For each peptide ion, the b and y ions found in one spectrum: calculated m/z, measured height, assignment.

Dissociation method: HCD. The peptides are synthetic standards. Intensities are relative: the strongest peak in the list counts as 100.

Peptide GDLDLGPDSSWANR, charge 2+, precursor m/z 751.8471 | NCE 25
[
[173.056,3] "b2"
[175.119,3] "y1"
[286.140,14] "b3"
[289.162,6] "y2"
[360.199,9] "y3"
[401.167,46] "b4"
[466.715,8] "y8^2"
[495.225,7] "y9^2"
[514.251,32] "b5"
[546.278,6] "y4"
[551.767,10] "y10^2"
[571.272,19] "b6"
[609.281,3] "y11^2"
[633.310,7] "y5"
[665.823,3] "y12^2"
[720.342,10] "y6"
[783.352,1] "b8"
[835.369,3] "y7"
[870.384,1] "b9"
[932.422,60] "y8"
[957.416,1] "b10"
[989.444,100] "y9"
[1102.528,14] "y10"
[1143.495,1] "b11"
[1214.532,1] "b12"
[1217.555,6] "y11"
[1328.575,1] "b13"
[1330.639,1] "y12"
]

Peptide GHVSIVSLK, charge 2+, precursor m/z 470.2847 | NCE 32
[
[147.113,22] "y1"
[195.088,100] "b2"
[260.197,9] "y2"
[294.156,21] "b3"
[297.174,1] "b6^2"
[340.690,1] "b7^2"
[347.229,20] "y3"
[381.188,7] "b4"
[441.774,11] "y8^2"
[446.297,13] "y4"
[494.272,6] "b5"
[559.381,4] "y5"
[593.341,6] "b6"
[646.413,35] "y6"
[680.373,7] "b7"
[745.482,46] "y7"
[793.457,1] "b8"
]

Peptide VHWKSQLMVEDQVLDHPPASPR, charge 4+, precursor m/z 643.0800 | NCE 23
[
[175.119,15] "y1"
[237.135,42] "b2"
[312.677,16] "y6^2"
[440.245,9] "b7^2"
[505.766,33] "b8^2"
[544.796,20] "y10^2"
[555.300,17] "b9^2"
[608.825,11] "y11^2"
[649.324,21] "b16^3"
[666.339,23] "y12^2"
[716.369,9] "y19^3"
[730.860,44] "y13^2"
[761.405,10] "y7"
[778.395,100] "y20^3"
[780.394,71] "y14^2"
[845.914,26] "y15^2"
[847.440,14] "b14^2"
[904.954,10] "b15^2"
[1010.524,14] "b8"
]

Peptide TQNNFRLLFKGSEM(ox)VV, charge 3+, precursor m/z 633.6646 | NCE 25
[
[118.086,31] "y1"
[217.155,22] "y2"
[230.114,37] "b2"
[344.156,3] "b3"
[364.190,2] "y3"
[381.188,4] "b6^2"
[437.730,3] "b7^2"
[458.199,2] "b4"
[494.272,6] "b8^2"
[567.806,3] "b9^2"
[721.397,5] "y12^2"
[761.369,3] "b6"
[765.381,3] "y7"
[768.402,12] "b13^2"
[778.419,5] "y13^2"
[835.440,63] "y14^2"
[841.920,100] "b14^2"
[874.453,6] "b7"
[891.454,60] "b15^2"
[912.450,7] "y8"
[987.537,11] "b8"
[1134.605,9] "b9"
]

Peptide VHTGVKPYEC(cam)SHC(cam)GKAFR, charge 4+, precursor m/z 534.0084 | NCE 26
[
[175.119,4] "y1"
[237.135,31] "b2"
[338.182,6] "b3"
[369.689,5] "y6^2"
[441.745,2] "b8^2"
[494.272,4] "b5"
[504.555,10] "y12^3"
[519.231,5] "b13^3"
[547.254,4] "y13^3"
[578.341,6] "y5"
[599.284,14] "y15^3"
[626.271,5] "y10^2"
[632.966,100] "y16^3"
[678.653,3] "y17^3"
[707.803,4] "y11^2"
[738.372,2] "y6"
[756.330,17] "y12^2"
]

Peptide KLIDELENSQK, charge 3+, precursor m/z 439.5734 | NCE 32
[
[147.113,54] "y1"
[242.186,14] "b2"
[275.171,17] "y2"
[355.270,36] "b3"
[362.203,50] "y3"
[470.297,42] "b4"
[476.246,81] "y4"
[599.340,100] "b5"
[605.289,90] "y5"
[712.424,29] "b6"
[718.373,13] "y6"
]

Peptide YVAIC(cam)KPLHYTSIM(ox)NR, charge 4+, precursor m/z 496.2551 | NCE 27
[
[175.119,3] "y1"
[218.602,1] "y3^2"
[263.139,16] "b2"
[289.162,4] "y2"
[334.176,5] "b3"
[368.197,1] "b6^2"
[369.184,2] "y6^2"
[436.197,13] "y3"
[447.260,1] "b4"
[450.716,3] "y7^2"
[512.587,9] "y12^3"
[519.245,4] "y8^2"
[541.794,4] "b9^2"
[549.281,4] "y4"
[550.281,14] "y13^3"
[573.961,100] "y14^3"
[606.983,35] "y15^3"
[623.326,1] "b10^2"
[624.314,18] "y10^2"
[636.313,15] "y5"
[673.850,1] "b11^2"
[688.361,8] "y11^2"
[717.366,4] "b12^2"
[737.361,13] "y6"
[768.377,26] "y12^2"
[824.919,7] "y13^2"
[860.437,3] "y14^2"
[900.424,9] "y7"
]

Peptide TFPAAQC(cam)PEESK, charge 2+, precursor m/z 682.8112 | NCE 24
[
[147.113,1] "y1"
[234.145,2] "y2"
[249.123,5] "b2"
[346.176,1] "b3"
[363.187,1] "y3"
[417.213,1] "b4"
[474.708,1] "y8^2"
[488.250,1] "b5"
[492.230,1] "y4"
[510.227,1] "y9^2"
[558.753,100] "y10^2"
[589.283,2] "y5"
[616.309,1] "b6"
[632.287,2] "y11^2"
[749.313,2] "y6"
[776.340,1] "b7"
[877.372,2] "y7"
[948.409,4] "y8"
[1019.446,3] "y9"
[1116.499,14] "y10"
[1131.478,1] "b10"
]

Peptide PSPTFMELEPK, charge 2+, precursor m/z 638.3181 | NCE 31
[
[147.113,7] "y1"
[185.092,52] "b2"
[244.166,85] "y2"
[282.145,1] "b3"
[373.208,7] "y3"
[383.193,4] "b4"
[447.225,2] "y7^2"
[486.292,14] "y4"
[497.749,1] "y8^2"
[530.261,2] "b5"
[546.276,100] "y9^2"
[589.792,9] "y10^2"
[615.335,18] "y5"
[661.301,2] "b6"
[746.375,34] "y6"
[790.344,4] "b7"
[893.444,59] "y7"
[903.428,3] "b8"
[994.491,45] "y8"
[1032.471,4] "b9"
[1091.544,71] "y9"
[1178.576,22] "y10"
]

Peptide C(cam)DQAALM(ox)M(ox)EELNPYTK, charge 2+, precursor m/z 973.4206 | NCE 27
[
[147.113,6] "y1"
[248.160,18] "y2"
[276.065,16] "b2"
[404.123,54] "b3"
[411.224,7] "y3"
[475.161,40] "b4"
[508.277,100] "y4"
[546.198,29] "b5"
[622.320,33] "y5"
[644.283,3] "y10^2"
[659.282,16] "b6"
[700.825,3] "y11^2"
[735.404,14] "y6"
[736.344,2] "y12^2"
[771.863,2] "y13^2"
[806.317,10] "b7"
[835.892,6] "y14^2"
[864.446,13] "y7"
[953.353,3] "b8"
[993.489,15] "y8"
[1082.395,4] "b9"
[1140.524,26] "y9"
[1211.438,6] "b10"
[1287.560,45] "y10"
[1324.522,7] "b11"
[1400.644,41] "y11"
[1438.565,13] "b12"
[1471.681,38] "y12"
[1542.718,17] "y13"
]

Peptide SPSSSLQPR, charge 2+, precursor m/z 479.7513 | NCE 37
[
[175.119,5] "y1"
[185.092,32] "b2"
[257.161,1] "y4^2"
[272.124,5] "b3"
[272.172,21] "y2"
[359.156,1] "b4"
[400.230,11] "y3"
[436.235,8] "y8^2"
[446.188,1] "b5"
[513.314,15] "y4"
[600.346,26] "y5"
[687.378,50] "y6"
[774.410,100] "y7"
[784.384,5] "b8"
[871.463,4] "y8"
]

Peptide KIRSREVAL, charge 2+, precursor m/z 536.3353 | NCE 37
[
[132.102,63] "y1"
[203.139,57] "y2"
[321.214,29] "b5^2"
[385.735,100] "b6^2"
[398.287,17] "b3"
[415.746,30] "y7^2"
[435.269,28] "b7^2"
[470.788,45] "b8^2"
[472.288,24] "y8^2"
[587.351,10] "y5"
[674.383,62] "y6"
[770.463,9] "b6"
[830.484,15] "y7"
]

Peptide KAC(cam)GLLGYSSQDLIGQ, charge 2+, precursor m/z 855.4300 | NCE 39
[
[147.076,86] "y1"
[200.139,6] "b2"
[204.098,100] "y2"
[317.182,13] "y3"
[360.170,10] "b3"
[417.191,7] "b4"
[530.276,42] "b5"
[643.360,57] "b6"
[700.381,36] "b7"
[863.444,50] "b8"
[950.476,24] "b9"
[1037.508,7] "b10"
[1280.594,32] "b12"
]